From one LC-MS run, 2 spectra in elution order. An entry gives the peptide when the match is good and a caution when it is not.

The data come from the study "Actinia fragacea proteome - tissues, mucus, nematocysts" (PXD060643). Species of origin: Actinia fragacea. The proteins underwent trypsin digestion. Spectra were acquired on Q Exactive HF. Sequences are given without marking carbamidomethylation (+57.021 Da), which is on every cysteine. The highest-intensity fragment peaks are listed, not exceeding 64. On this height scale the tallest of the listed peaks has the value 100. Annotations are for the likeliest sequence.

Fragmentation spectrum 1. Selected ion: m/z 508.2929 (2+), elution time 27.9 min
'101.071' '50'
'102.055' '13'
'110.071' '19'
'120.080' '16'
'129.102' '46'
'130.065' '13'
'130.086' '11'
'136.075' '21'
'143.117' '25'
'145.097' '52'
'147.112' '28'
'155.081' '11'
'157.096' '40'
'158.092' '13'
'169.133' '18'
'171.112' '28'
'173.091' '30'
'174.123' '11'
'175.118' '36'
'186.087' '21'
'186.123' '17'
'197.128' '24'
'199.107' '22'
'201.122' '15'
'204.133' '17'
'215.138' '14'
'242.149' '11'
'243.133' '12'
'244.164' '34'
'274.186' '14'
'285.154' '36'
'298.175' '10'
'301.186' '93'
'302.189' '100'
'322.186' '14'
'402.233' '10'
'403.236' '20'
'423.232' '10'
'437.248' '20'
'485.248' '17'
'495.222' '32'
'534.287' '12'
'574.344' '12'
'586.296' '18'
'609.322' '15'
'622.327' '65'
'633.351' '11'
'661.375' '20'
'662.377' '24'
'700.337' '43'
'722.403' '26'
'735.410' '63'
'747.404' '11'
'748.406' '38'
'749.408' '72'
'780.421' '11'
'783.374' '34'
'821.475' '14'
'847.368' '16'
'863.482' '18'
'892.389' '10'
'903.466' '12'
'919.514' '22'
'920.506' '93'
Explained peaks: no assignments
Peptide: unidentified

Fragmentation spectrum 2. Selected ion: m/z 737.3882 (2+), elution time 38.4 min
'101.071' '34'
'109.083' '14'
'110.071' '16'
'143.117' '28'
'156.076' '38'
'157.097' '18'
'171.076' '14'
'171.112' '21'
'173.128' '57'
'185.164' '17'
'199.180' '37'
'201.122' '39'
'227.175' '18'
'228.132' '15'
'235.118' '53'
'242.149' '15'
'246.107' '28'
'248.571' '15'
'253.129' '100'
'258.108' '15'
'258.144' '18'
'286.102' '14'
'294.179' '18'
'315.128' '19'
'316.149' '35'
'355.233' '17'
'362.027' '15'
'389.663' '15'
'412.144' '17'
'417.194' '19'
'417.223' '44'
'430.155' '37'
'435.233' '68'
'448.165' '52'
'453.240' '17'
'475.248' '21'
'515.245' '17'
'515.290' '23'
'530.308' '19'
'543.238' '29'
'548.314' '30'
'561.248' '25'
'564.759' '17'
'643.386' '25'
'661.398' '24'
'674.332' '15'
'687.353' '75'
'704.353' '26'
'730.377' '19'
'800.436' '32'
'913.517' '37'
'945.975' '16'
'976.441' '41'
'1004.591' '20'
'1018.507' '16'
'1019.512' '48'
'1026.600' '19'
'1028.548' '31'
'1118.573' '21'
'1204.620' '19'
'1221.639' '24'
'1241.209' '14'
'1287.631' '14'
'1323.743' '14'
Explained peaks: no assignments
Peptide: unidentified